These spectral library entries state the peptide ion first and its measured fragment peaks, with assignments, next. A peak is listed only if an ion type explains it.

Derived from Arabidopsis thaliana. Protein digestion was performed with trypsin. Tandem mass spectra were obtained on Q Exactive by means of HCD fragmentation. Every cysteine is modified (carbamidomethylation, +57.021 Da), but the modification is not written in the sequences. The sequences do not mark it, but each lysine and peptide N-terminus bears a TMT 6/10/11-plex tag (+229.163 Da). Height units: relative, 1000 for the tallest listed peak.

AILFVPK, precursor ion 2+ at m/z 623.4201
227.175, 15 [IL internal]
230.170, 277 [whole tag]
273.212, 98 [a1]
301.207, 315 [b1]
374.244, 16 [ILF internal]
376.275, 94 [y1]
386.296, 96 [a2]
414.291, 329 [b2]
473.328, 1000 [y2]
499.383, 26 [a3]
527.375, 323 [b3]
572.396, 148 [y3]
646.449, 53 [a4]
674.444, 462 [b4]
719.465, 166 [y4]
745.517, 50 [a5]
773.511, 419 [b5]
832.549, 152 [y5]
945.635, 90 [y6]
Assignment confidence: 0.99

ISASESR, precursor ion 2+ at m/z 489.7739
158.092, 171 [y1-NH3]
175.119, 303 [y1]
199.072, 24 [SE-H2O internal]
217.082, 29 [SE internal]
230.170, 420 [whole tag]
244.140, 27 [y2-H2O]
245.124, 182 [y2-NH3]
262.151, 1000 [y2]
315.259, 167 [a1]
343.254, 199 [b1]
430.287, 116 [b2]
461.196, 28 [y4-NH3]
473.329, 40 [a3]
478.227, 31 [y4]
480.770, 178 [prec-H2O++]
501.323, 176 [b3]
549.263, 47 [y5]
560.362, 41 [a4]
570.345, 70 [b4-H2O]
588.356, 251 [b4]
619.273, 24 [y6-NH3]
636.296, 265 [y6]
689.404, 165 [a5]
699.388, 62 [b5-H2O]
717.399, 416 [b5]
Assignment confidence: 0.99

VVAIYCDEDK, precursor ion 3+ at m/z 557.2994
133.043, 232 [Imm-C(cam)]
136.076, 685 [Imm-Y]
230.170, 365 [whole tag]
276.065, 101 [CD internal]
301.243, 60 [a1]
329.237, 130 [b1]
376.275, 585 [y1]
428.307, 241 [b2]
471.349, 55 [a3]
491.301, 408 [y2]
499.344, 979 [b3]
584.434, 73 [a4]
602.335, 134 [y3-H2O]
612.427, 1000 [b4]
620.344, 299 [y3]
735.371, 449 [y4]
747.491, 48 [a5]
775.493, 253 [b5]
895.403, 167 [y5]
Assignment confidence: 0.99

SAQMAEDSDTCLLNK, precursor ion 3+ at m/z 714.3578
133.043, 126 [Imm-C(cam)]
230.170, 389 [whole tag]
316.113, 69 [AED internal]
376.274, 390 [y1]
388.239, 75 [b2]
473.290, 122 [y2-NH3]
490.317, 1000 [y2]
516.298, 433 [b3]
586.380, 74 [y3-NH3]
603.402, 742 [y3]
647.337, 509 [b4]
716.486, 309 [y4]
718.374, 511 [b5]
847.416, 451 [b6]
876.516, 179 [y5]
962.445, 357 [b7]
1049.471, 144 [b8]
1164.503, 222 [b9]
1247.548, 104 [b10-H2O]
Assignment confidence: 0.99

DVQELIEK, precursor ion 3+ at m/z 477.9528
215.139, 28 [EL-CO internal]
230.170, 97 [whole tag]
243.134, 18 [EL internal]
244.157, 19 [y2-H2O++]
345.196, 113 [b1]
376.275, 331 [y1]
416.270, 56 [a2]
444.265, 267 [b2]
487.307, 100 [y2-H2O]
505.318, 793 [y2]
544.327, 34 [y7++]
572.323, 390 [b3]
600.391, 10 [y3-H2O]
618.402, 384 [y3]
673.371, 198 [a4]
684.342, 28 [b4-NH3]
701.366, 1000 [b4]
731.486, 48 [y4]
786.457, 60 [a5]
797.425, 17 [b5-NH3]
814.450, 247 [b5]
860.533, 18 [y5]
Assignment confidence: 0.99

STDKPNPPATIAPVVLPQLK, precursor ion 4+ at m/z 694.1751
169.133, 90 [PV-CO internal]
197.128, 123 [PV internal]
226.119, 86 [PQ internal]
230.170, 103 [whole tag]
296.196, 90 [PVV internal]
349.226, 52 [y4-NH3++]
357.738, 329 [y4++]
376.275, 230 [y1]
445.771, 41 [b4++]
489.359, 281 [y2]
533.277, 67 [b3]
551.319, 282 [b6++]
599.845, 54 [b7++]
617.418, 114 [y3]
683.894, 109 [b9++]
714.470, 896 [y4]
725.408, 242 [b10-H2O++]
734.414, 452 [b10++]
782.449, 120 [b11-NH3++]
790.955, 376 [b11++]
817.461, 43 [b12-H2O++]
826.474, 1000 [b12++]
924.533, 192 [b14++]
1101.634, 119 [b6]
Assignment confidence: 0.99